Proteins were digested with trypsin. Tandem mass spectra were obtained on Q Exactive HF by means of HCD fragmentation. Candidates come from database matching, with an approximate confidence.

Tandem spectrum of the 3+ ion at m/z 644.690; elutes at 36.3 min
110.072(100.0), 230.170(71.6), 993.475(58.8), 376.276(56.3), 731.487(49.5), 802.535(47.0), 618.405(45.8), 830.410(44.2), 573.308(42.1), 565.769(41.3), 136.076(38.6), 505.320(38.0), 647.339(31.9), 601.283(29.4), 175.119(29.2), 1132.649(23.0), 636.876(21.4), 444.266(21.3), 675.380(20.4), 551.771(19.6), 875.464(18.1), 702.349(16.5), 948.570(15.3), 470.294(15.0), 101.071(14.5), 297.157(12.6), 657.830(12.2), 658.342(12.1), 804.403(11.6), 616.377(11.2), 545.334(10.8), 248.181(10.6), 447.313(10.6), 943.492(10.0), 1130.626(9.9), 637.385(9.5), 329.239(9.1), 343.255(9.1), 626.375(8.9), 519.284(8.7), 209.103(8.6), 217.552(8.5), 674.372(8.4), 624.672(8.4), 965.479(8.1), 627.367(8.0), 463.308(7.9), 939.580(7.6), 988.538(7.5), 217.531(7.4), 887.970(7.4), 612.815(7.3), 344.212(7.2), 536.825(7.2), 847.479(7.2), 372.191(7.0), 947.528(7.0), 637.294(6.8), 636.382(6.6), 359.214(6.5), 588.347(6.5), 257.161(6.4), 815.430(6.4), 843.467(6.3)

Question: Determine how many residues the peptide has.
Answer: A total of 12 residues.

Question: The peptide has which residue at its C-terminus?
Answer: Lysine [K].

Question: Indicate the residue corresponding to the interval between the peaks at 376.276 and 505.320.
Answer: The gap comes to 129.044. The residue that fits is glutamate (E), residue mass 129.043.

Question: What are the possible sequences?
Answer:
- [+229.1629]-EVDEQYHALLEK[+229.1629] (confidence 99%)

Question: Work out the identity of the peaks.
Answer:
y1 376.276
y2 505.320
y3 618.405
y4 731.487
y5 802.535
y6 939.580
y6^2 470.294
b1 359.214
b3 573.308
b4 702.349
b5 830.410
b6 993.475
b7^2 565.769
b8^2 601.283
b9^2 657.830
a6 965.479
int. HA 209.103
immonium Q 101.071
immonium H 110.072
immonium Y 136.076
cleaved tag 230.170
Probably co-isolated: [+229.1629]-ASMQPAQIAEGAGITTR (3+), giving y1 175.119, b4 647.339, y7 675.380, b6 815.430, y9 875.464, b7 943.492, y10 988.538